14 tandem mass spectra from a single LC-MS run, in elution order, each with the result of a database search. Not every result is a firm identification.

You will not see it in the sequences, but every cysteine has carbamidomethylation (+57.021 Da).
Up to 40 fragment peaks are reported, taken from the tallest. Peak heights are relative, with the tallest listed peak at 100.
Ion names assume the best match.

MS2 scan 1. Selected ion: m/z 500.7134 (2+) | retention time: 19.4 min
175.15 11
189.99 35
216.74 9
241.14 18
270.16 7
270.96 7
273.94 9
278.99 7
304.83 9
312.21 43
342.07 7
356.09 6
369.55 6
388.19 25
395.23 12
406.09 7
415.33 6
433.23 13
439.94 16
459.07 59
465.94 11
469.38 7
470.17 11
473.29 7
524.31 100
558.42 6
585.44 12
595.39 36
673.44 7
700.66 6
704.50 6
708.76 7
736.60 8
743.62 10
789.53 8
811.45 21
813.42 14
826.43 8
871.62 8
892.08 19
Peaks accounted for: 524.31 is y4, 459.07 is b4-H2O, 312.21 is y2, 595.39 is y5, 189.99 is b1, 388.19 is b3-H2O, 811.45 is y7, 175.15 is y1, 826.43 is b7, 406.09 is b3
Best hit: [+42.0106]-M[+15.9949]DTAPDHR (99%)
Modified residues: acetylation on the N-terminus and oxidation on M1
Formula: C39H61N13O16S
Monoisotopic mass: 999.4080 Da
Intensity explained: 55%

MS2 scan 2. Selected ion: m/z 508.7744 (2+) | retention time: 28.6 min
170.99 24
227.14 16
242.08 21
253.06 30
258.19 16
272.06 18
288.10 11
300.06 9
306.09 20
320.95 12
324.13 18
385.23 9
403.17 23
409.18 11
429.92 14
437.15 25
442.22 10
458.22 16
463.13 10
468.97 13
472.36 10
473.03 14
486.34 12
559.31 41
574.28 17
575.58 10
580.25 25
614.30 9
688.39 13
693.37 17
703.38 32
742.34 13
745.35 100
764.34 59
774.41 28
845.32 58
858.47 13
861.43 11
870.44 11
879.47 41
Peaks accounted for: 745.35 is y7, 559.31 is y5, 403.17 is y3, 272.06 is b3, 458.22 is b5, 429.92 is y8^2+, 742.34 is b8, 858.47 is y8, 688.39 is y6, 870.44 is b9, 385.23 is y3-H2O, 614.30 is b7
Best hit: SAIGEGVQQK (99%)
Modified residues: none
Formula: C42H73N13O16
Monoisotopic mass: 1015.5298 Da
Intensity explained: 33%
Source protein: CRAL/TRIO domain containing protein, putative (CGC20_33980, A0A3Q8IGQ2)

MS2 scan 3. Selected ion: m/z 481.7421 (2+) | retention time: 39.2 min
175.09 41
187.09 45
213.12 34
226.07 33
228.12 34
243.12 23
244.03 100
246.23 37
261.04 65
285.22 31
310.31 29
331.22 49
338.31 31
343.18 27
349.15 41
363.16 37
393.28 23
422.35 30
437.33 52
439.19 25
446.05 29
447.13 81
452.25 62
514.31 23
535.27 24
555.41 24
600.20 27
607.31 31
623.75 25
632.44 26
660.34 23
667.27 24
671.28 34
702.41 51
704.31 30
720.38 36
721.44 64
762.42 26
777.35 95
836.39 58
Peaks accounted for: 447.13 is y4, 261.04 is b2, 702.41 is y7, 175.09 is y1, 246.23 is y2, 228.12 is y2-H2O, 343.18 is y3-NH3, 243.12 is b2-H2O
Best hit: MEAALSNAR (75%) or ELIDESTR (5%)
The evidence is split between these peptides.

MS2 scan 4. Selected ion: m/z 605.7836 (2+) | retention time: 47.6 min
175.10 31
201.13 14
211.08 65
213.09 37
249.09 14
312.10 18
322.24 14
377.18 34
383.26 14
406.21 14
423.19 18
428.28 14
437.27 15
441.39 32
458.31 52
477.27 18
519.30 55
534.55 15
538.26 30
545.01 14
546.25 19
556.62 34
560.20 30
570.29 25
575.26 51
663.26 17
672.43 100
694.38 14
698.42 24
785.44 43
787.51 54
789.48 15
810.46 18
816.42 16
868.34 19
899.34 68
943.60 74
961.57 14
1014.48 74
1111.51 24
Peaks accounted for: 1014.48 is y9, 899.34 is y8, 785.44 is y6, 556.62 is y10^2+, 175.10 is y1, 538.26 is y4, 698.42 is y5, 1111.51 is y10, 312.10 is b3, 437.27 is y3
Best hit: VPDGGSCTVYR (99%)
Modified residues: only the fixed ones
Formula: C50H79N15O18S
Monoisotopic mass: 1209.5448 Da
Intensity explained: 29%

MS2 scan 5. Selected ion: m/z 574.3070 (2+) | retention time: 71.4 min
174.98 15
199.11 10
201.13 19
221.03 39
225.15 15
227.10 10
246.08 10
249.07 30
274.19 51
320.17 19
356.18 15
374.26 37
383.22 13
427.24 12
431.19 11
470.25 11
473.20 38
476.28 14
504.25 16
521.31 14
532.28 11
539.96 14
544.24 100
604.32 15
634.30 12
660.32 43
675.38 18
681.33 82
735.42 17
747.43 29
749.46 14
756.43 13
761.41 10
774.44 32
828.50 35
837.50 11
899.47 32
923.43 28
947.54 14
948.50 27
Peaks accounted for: 544.24 is y5, 681.33 is y6, 221.03 is a2, 473.20 is y4, 374.26 is y3, 828.50 is y7, 774.44 is b7, 899.47 is y8, 249.07 is b2, 320.17 is b3, 675.38 is b6, 356.18 is y3-H2O, 604.32 is b5, 174.98 is y1, 756.43 is b7-H2O
Best hit: TFAFHAVAQR (99%)
Modified residues: none
Formula: C53H78N16O13
Monoisotopic mass: 1146.5934 Da
Intensity explained: 54%

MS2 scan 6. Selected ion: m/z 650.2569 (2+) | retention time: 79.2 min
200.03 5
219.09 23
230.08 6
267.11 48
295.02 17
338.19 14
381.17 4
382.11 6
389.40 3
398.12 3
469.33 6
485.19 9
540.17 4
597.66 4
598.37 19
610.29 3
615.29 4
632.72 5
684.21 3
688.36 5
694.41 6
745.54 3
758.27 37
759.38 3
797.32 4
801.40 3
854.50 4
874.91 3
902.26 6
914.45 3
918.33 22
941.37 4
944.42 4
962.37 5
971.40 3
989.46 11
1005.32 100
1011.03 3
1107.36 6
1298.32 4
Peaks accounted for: 1005.32 is y7, 267.11 is a2, 758.27 is y5, 918.33 is y6, 598.37 is y4, 295.02 is b2, 338.19 is y2, 485.19 is y3, 382.11 is b3, 1107.36 is b8-H2O, 962.37 is b7, 944.42 is b7-H2O, 797.32 is b6-H2O, 759.38 is y5 M+1, 684.21 is b5-H2O
Best hit: YMSCCLM[+15.9949]YR (99%)
Modified residues: oxidation on M7
Formula: C53H82N14O16S4
Monoisotopic mass: 1298.4916 Da
Intensity explained: 70%

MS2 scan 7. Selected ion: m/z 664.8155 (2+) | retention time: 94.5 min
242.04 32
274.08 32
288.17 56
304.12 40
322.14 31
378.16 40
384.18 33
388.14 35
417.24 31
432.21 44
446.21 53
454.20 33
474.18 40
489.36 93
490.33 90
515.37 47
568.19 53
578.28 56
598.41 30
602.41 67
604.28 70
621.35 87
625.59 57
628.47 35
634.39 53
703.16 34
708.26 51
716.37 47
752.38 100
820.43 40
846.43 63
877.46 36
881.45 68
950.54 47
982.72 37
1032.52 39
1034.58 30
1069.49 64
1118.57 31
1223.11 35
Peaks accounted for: 752.38 is y6, 621.35 is y5, 881.45 is y7, 1069.49 is y9, 708.26 is b7, 304.12 is y2, 417.24 is y3
Best hit: TGTSTEMGFIER (99%)
Modified residues: none
Formula: C55H89N15O21S
Monoisotopic mass: 1327.6078 Da
Intensity explained: 23%

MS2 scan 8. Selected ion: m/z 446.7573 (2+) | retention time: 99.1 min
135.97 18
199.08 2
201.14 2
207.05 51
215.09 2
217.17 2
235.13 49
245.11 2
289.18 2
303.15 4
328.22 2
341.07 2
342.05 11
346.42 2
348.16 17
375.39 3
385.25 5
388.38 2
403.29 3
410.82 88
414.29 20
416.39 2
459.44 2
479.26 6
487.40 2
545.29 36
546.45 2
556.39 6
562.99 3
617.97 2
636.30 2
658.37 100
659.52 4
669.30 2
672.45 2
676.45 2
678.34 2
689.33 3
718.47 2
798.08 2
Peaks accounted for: 658.37 is y6, 207.05 is a2, 235.13 is b2, 545.29 is y5, 414.29 is y4, 135.97 is imm. Y, 348.16 is b3, 479.26 is b4, 659.52 is y6 M+1, 689.33 is b6, 546.45 is y5 M+1
Best hit: AYLMPLGK (99%)
Modified residues: none
Formula: C42H69N9O10S
Monoisotopic mass: 891.4888 Da
Intensity explained: 65%
Source protein: ATP synthase F1 subunit gamma protein, putative (CGC20_21900, A0A3S7WWT4)

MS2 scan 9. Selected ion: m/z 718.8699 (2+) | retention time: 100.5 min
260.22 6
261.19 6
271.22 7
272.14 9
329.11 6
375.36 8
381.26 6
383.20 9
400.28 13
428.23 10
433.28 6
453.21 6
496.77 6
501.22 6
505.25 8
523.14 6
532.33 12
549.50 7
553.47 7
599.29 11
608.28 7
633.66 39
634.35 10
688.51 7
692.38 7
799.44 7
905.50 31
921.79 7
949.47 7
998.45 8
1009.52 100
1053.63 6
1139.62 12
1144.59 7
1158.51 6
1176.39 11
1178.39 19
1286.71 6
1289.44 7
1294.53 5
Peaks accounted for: 1009.52 is y8, 400.28 is a5 or y6^2+, 599.29 is y4, 428.23 is b5, 505.25 is y8^2+, 998.45 is b10, 799.44 is y6, 271.22 is a4
Best hit: GAAVEPLTVCTYR (90%)
Modified residues: only the fixed ones
Formula: C62H101N17O20S
Monoisotopic mass: 1435.7129 Da
Intensity explained: 35%
Source protein: ADP/ATP translocase (CGC20_38415, A0A504XXU9)

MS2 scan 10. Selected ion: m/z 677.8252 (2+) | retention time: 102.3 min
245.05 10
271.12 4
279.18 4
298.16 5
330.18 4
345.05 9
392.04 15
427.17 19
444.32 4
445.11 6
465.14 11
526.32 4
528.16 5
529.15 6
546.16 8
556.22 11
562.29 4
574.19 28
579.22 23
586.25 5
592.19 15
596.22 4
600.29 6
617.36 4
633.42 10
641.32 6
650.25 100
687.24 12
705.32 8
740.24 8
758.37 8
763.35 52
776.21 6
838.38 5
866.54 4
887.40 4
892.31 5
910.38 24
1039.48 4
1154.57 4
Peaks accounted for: 650.25 is y6, 763.35 is y7, 574.19 is b5-H2O, 910.38 is y8, 579.22 is y5, 427.17 is b4-H2O, 592.19 is b5, 687.24 is b6-H2O, 465.14 is y4, 758.37 is b7-H2O, 705.32 is b6, 776.21 is b7, 445.11 is b4, 892.31 is y8-H2O, 298.16 is b3-H2O, 1154.57 is y10, 1039.48 is y9, 562.29 is y5-NH3
Best hit: EADEFIANNGFK (99%)
Modified residues: none
Formula: C60H87N15O21
Monoisotopic mass: 1353.6201 Da
Intensity explained: 70%
Source protein: Glucose-6-phosphate 1-dehydrogenase (g6pdh, A2CIK6)

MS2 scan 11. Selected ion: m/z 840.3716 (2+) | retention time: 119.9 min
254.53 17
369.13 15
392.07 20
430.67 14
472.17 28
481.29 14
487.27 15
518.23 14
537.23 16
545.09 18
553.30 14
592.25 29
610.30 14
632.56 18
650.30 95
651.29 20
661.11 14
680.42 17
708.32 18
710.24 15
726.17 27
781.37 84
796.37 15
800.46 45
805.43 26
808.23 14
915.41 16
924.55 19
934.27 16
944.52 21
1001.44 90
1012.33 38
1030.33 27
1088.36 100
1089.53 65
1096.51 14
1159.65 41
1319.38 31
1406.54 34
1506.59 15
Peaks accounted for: 1088.36 is y10, 650.30 is y6, 1001.44 is y9, 781.37 is y7, 1089.53 is y10 M+1, 1159.65 is y11, 1012.33 is b9-H2O, 1406.54 is y13, 1319.38 is y12, 592.25 is b5, 1030.33 is b9, 944.52 is y8, 651.29 is y6 M+1, 661.11 is b6-H2O, 553.30 is y5
Best hit: CLSCASGYMPTASFK (99%)
Modified residues: only the fixed ones
Formula: C71H110N18O23S3
Monoisotopic mass: 1678.7153 Da
Intensity explained: 60%

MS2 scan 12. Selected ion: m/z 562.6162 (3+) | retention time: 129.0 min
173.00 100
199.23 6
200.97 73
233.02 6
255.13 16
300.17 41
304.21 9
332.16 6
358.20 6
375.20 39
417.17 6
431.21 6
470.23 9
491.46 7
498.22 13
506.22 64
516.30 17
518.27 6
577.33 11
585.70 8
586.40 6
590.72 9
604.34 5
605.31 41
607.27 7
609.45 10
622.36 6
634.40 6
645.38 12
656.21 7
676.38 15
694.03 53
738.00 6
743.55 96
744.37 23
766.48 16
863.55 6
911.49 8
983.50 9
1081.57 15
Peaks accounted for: 173.00 is a2, 743.55 is y13^2+, 200.97 is b2, 694.03 is y12^2+, 300.17 is b3, 516.30 is b5, 498.22 is b5-H2O, 609.45 is y5, 585.70 is y10^2+, 622.36 is b12-H2O^2+
Best hit: SLVSEGMDEEAILHR (90%)
Modified residues: none
Formula: C70H116N20O26S
Monoisotopic mass: 1684.8090 Da
Intensity explained: 52%
Source protein: Calpain cysteine protease family protein (CGC20_3980, A0A504WXZ6)

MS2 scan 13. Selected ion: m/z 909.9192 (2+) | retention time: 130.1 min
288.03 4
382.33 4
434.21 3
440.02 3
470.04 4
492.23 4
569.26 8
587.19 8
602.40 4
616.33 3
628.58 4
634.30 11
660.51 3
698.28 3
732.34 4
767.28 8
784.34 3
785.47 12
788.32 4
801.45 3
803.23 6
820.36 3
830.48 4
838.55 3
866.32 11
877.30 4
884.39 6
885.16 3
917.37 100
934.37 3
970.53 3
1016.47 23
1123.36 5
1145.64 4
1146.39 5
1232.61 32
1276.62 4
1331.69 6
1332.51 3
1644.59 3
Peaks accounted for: 917.37 is y9, 1232.61 is y12, 1016.47 is y10, 634.30 is y6, 587.19 is b6, 569.26 is b6-H2O, 1331.69 is y13, 803.23 is b8, 884.39 is b9-H2O, 732.34 is y7-NH3, 470.04 is b5-H2O, 288.03 is a3, 1145.64 is y11, 1332.51 is y13 M+1, 616.33 is y6-H2O, 1644.59 is b17, 820.36 is y8
Best hit: EADGDVSEVPADVMSAAR (90%)
Modified residues: none
Formula: C73H119N21O31S
Monoisotopic mass: 1817.8102 Da
Intensity explained: 69%
Source protein: serine--tRNA ligase (CGC20_30630, A0A3S5H6H8)

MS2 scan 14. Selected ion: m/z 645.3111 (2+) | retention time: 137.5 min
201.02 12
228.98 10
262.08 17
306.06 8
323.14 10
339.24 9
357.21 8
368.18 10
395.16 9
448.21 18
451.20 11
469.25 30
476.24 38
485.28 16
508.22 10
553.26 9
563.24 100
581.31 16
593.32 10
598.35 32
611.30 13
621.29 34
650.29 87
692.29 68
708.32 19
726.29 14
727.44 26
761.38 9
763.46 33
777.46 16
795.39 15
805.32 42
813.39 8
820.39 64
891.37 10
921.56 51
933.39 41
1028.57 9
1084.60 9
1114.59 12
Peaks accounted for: 563.24 is y4, 692.29 is y5, 805.32 is y6, 933.39 is y7, 598.35 is b5, 727.44 is b6, 448.21 is y3, 262.08 is y2, 581.31 is b5-NH3, 485.28 is b4, 201.02 is a2, 228.98 is b2, 1028.57 is b8, 339.24 is b3-H2O, 357.21 is b3
Best hit: DLQQLEDWSR (99%)
Modified residues: none
Formula: C55H84N16O20
Monoisotopic mass: 1288.6048 Da
Intensity explained: 44%

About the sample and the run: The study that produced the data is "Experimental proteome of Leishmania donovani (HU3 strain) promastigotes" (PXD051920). The sample was prepared from Leishmania donovani. Deep proteome profiling of Leishmania donovani HU3 promastigotes used for proteogenomic re-annotation of the genome, including new protein-coding genes, N-terminal extensions and post-translational modifications. A single cultured sample was digested by different procedures (S-Trap or in-gel, trypsin or chymotrypsin) and analysed by LC-MS/MS; there are no experimental groups. Experimental condition: strain: HU3; material: promastigote cells; time: mid-logarithmic growth phase; medium: RPMI with 10% fetal bovine serum and hemin. Digestion was done with trypsin. Instrument: LTQ Orbitrap Velos. Expect fragment mass errors of up to 0.5 m/z.